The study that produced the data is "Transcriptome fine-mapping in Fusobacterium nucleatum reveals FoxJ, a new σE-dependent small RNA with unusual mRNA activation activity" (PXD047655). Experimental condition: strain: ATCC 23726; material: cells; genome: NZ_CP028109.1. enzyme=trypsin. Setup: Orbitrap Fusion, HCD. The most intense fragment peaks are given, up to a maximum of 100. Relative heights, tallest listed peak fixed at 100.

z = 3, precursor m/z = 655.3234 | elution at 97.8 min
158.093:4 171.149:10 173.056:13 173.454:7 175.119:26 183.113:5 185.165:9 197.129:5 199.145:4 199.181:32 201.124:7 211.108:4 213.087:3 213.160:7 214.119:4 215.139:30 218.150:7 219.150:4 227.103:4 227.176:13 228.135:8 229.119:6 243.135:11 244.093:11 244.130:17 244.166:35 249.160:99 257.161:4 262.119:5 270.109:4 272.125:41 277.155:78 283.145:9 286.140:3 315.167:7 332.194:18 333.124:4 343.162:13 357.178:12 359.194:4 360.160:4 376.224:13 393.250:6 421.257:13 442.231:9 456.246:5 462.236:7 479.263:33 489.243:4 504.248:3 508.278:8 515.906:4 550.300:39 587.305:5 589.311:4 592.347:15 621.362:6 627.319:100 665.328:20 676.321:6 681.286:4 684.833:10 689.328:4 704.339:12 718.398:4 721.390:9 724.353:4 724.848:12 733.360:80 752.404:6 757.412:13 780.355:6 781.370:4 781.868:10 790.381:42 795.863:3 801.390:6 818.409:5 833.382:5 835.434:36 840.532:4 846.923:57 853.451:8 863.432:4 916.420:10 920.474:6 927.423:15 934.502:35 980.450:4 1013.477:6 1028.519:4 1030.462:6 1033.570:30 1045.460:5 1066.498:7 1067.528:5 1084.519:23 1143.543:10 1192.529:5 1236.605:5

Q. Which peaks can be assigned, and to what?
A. 175.119 is y1 +R, 421.257 is y3 +FV, 550.300 is y4 +E, 665.328 is y5 +D, 780.355 is y6 +D, 927.423 is y7 +F, 627.319 is y10 2+ +GLR, 684.833 is y11 2+ +D, 733.360 is y12 2+ +P, 790.381 is y13 2+ +N, 846.923 is y14 2+ +L, 173.056 is b2 +DG, 272.125 is b3 +V, 158.093 is y1-NH3, 257.161 is y2-NH3, 1066.498 is y8-NH3, 1236.605 is y10-NH3, 676.321 is y11-NH3 2+, 724.353 is y12-H2O 2+, 724.848 is y12-NH3 2+, 781.370 is y13-H2O 2+, 781.868 is y13-NH3 2+, 863.432 is b9-H2O, 244.130 is a3, 270.109 is int(PDG), 286.140 is int(DGL)

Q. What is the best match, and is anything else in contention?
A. DGVLNPDGLRFDDEFVR
P(correct): 99%

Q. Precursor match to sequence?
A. The mass error is +2.4 ppm, as the calculated m/z is 655.3218.

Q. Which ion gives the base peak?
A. Ion y10 2+ is the peak at m/z 627.319: the last 10 residues (GLRFDDEFVR), charge 2+.

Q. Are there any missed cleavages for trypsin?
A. 1 in total, after R10.